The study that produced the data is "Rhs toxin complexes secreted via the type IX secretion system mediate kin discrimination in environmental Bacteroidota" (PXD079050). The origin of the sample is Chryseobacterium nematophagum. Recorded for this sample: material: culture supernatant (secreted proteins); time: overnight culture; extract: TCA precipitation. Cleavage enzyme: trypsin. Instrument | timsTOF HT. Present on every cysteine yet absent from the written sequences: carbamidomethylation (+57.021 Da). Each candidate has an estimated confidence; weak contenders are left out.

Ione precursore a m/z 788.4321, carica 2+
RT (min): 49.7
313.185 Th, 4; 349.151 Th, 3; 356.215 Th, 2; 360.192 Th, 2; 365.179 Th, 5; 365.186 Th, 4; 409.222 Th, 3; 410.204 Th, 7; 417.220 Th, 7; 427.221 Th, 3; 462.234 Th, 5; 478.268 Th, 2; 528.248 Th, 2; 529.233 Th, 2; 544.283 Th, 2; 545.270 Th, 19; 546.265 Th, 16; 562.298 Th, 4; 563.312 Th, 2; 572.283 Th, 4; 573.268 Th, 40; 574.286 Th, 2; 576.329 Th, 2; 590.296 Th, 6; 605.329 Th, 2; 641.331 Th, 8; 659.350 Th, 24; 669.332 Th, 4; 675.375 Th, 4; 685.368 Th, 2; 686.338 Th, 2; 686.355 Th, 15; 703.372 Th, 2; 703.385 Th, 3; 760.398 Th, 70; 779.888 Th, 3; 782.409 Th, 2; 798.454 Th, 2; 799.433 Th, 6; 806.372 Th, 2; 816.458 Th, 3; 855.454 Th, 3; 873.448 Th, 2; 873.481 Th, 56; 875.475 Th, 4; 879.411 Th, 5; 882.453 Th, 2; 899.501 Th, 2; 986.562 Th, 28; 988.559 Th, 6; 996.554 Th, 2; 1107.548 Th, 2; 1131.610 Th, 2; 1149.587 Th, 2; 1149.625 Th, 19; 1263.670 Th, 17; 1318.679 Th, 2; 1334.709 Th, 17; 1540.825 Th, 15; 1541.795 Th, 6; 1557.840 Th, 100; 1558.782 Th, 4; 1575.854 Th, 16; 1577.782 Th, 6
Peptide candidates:
1. QLANYLLTLEQNR (99%)
Modifications: none
Precursor error: +5.1 ppm
Backbone bonds with an ion: 9 of 12
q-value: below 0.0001
Measured neutral mass: 1574.850 Da
Stretches of unproven order: Q1-L2, Q11-R13
Fragment annotation: 313.185 -> b3; 349.151 -> internal ANY; 409.222 -> b4-H2O; 410.204 -> b4-NH3; 417.220 -> y3; 462.234 -> internal LANY; 528.248 -> y4-H2O; 529.233 -> y4-NH3; 546.265 -> y4; 562.298 -> a5; 572.283 -> b5-H2O; 573.268 -> b5-NH3; 590.296 -> b5; 641.331 -> y5-H2O; 659.350 -> y5; 685.368 -> b6-H2O; 686.355 -> b6-NH3; 703.372 -> b6; 760.398 -> y6; 798.454 -> b7-H2O; 799.433 -> b7-NH3; 816.458 -> b7; 855.454 -> y7-H2O; 873.481 -> y7; 899.501 -> b8-H2O; 986.562 -> y8; 1131.610 -> y9-H2O; 1149.625 -> y9; 1263.670 -> y10; 1334.709 -> y11; 1575.854 -> precursor